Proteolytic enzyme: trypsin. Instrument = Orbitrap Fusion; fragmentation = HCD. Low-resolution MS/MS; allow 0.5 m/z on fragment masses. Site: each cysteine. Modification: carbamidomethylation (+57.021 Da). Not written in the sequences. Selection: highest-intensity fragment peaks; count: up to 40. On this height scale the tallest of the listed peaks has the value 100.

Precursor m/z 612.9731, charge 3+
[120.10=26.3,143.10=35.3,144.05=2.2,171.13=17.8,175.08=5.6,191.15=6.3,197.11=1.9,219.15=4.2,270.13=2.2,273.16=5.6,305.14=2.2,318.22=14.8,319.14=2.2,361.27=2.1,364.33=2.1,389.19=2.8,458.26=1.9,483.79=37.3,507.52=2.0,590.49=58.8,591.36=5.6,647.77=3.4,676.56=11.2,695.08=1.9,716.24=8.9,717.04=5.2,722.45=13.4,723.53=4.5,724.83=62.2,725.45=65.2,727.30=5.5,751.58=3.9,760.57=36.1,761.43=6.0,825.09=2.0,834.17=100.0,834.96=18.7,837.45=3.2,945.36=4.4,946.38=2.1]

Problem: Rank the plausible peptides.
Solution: AVFAPGDARDDWTIFR (99%)

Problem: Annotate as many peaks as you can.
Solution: 175.08 -> y1, 722.45 -> y5, 837.45 -> y6, 590.49 -> y9++, 647.77 -> y10++, 676.56 -> y11++, 724.83 -> y12++, 483.79 -> y12+++, 760.57 -> y13++, 507.52 -> y13+++, 834.17 -> y14++, 171.13 -> b2, 318.22 -> b3, 389.19 -> b4, 305.14 -> y2-NH3, 751.58 -> y13-H2O++, 143.10 -> a2, 361.27 -> a4, 716.24 -> y12-H2O++ or y12-NH3++, 120.10 -> imm. F, 723.53 -> y5 13C